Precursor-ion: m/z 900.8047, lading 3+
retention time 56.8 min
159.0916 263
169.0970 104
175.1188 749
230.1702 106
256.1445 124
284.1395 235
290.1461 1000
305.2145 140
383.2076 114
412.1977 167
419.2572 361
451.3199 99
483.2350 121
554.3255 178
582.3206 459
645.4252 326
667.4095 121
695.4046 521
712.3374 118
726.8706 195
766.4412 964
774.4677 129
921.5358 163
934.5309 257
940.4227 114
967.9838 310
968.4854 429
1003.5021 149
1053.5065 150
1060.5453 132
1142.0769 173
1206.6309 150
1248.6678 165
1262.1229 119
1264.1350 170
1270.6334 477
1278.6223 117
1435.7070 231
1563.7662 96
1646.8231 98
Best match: (+304.21)-NYLAPAWGAPWVINNPARDDR 0.90
Modified residues: a TMTpro tag on the N-terminus
Molecular formula: C117[13C]7H183N33[15N]2O33
Calculated monoisotopic mass: 2699.3893 Da
Mass error: +1.1 ppm
Cleavages seen: 8 of 20
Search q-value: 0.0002
From protein: BTB/POZ domain-containing protein 17 (Btbd17, Q9DB72)
Protein's organism: Mus musculus
Order taken from the database: P5-A6, W7-A9, P10-D19
Peak assignments: 175.1188 = y(1) | 290.1461 = y(2) | 726.8706 = y(12)++ | 967.9838 = y(17)++ | 1003.5021 = y(18)++ | 419.2572 = b(1) | 582.3206 = b(2) | 695.4046 = b(3) | 766.4412 = b(4) | 934.5309 = b(6) | 1248.6678 = b(9) | 712.3374 = y(6)-NH3 | 940.4227 = y(8)-NH3 | 1053.5065 = y(9)-NH3 | 1435.7070 = y(12)-NH3 | 1563.7662 = y(14)-NH3 | 554.3255 = a(2) | 667.4095 = a(3) | 169.0970 = internal AP | 256.1445 = internal PW-CO | 284.1395 = internal PW | 383.2076 = internal PWV | 412.1977 = internal PAWG | 483.2350 = internal PAWGA | 159.0916 = Imm-W | 305.2145 = intact tag | 968.4854 = y(17)++ M+1

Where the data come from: The analysed material came from Mus musculus. Sample conditions: material: cerebellum; tmt mix: wild type and Fmr1 knockout. Digestion: trypsin. Instrument used: Orbitrap Eclipse. Fragmentation used: HCD.